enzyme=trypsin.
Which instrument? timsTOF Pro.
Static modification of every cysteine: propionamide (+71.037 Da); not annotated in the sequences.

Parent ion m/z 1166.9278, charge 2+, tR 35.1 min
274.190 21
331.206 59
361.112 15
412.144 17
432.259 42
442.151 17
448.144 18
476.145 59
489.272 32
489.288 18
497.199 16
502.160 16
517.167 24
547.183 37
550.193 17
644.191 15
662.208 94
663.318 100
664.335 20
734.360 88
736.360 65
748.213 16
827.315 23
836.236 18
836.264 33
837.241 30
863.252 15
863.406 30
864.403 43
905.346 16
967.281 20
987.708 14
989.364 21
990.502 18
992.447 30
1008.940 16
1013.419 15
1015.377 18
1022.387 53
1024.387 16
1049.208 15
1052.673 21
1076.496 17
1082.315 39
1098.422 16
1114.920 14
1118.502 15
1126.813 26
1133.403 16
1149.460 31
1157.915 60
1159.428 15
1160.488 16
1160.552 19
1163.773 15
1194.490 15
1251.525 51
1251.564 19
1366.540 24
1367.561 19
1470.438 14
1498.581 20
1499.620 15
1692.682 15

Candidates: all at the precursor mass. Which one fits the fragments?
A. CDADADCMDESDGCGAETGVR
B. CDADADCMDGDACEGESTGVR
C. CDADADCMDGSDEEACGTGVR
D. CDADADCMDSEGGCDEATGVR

C = CDADADCMDGSDEEACGTGVR. b and y ions that find a matching peak: 15 for A, 14 for B, 20 for C and 13 for D.

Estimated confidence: confident, 99%
Interpreted peaks:
274.19: y2 +VR
331.21: y3 +G
432.26: y4 +T
489.27: y5 +G
663.32: y6 +C
734.36: y7 +A
863.41: y8 +E
992.45: y9 +E
1194.49: y11 +SD
1251.53: y12 +G
1366.54: y13 +D
1022.39: y19^2
361.11: b3 +CDA
476.15: b4 +D
547.18: b5 +A
662.21: b6 +D
836.26: b7 +C
967.28: b8 +M
1082.32: b9 +D
1470.44: b13
827.32: y15-18^2
644.19: b6-18
1157.92: prec-18^2